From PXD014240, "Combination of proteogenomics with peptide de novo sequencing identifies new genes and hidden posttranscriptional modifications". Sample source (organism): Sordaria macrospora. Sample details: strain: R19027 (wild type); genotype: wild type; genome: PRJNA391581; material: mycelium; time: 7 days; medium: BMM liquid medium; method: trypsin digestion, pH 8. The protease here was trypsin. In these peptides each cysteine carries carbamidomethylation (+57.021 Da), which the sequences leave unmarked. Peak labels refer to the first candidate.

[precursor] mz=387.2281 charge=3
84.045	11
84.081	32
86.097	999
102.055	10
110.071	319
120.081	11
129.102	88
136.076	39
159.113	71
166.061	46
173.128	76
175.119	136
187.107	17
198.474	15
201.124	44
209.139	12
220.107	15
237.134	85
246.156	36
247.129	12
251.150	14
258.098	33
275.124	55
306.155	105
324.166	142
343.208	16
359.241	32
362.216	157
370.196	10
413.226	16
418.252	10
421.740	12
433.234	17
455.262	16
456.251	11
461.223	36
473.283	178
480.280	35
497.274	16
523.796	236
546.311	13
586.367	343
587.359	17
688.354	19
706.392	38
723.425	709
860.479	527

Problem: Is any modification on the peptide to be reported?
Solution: No.

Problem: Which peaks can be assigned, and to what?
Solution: 175.119 y1 +R, 246.156 y2 +A, 359.241 y3 +I, 473.283 y4 +N, 586.367 y5 +L, 723.425 y6 +H, 362.216 y6++, 860.479 y7 +H, 480.280 y8++ +V, 523.796 y9++ +S, 201.124 b2 +IS, 456.251 y4-NH3, 706.392 y6-NH3, 173.128 a2, 159.113 internal SV-CO, 187.107 internal SV, 209.139 internal VH-CO, 237.134 internal VH, 247.129 internal HH-CO, 251.150 internal HL, 275.124 internal HH, 306.155 internal SVH-H2O, 324.166 internal SVH, 461.223 internal SVHH, 86.097 immonium L/I, 110.071 immonium H

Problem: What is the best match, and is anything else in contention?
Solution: {"ISVHHLNIAR": 0.99}

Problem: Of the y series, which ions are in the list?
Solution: y1, y2, y3, y4, y5, y6, y7, y8 and y9.

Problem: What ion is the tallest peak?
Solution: mz=86.097; ion=immonium L/I; description=the immonium ion of leucine or isoleucine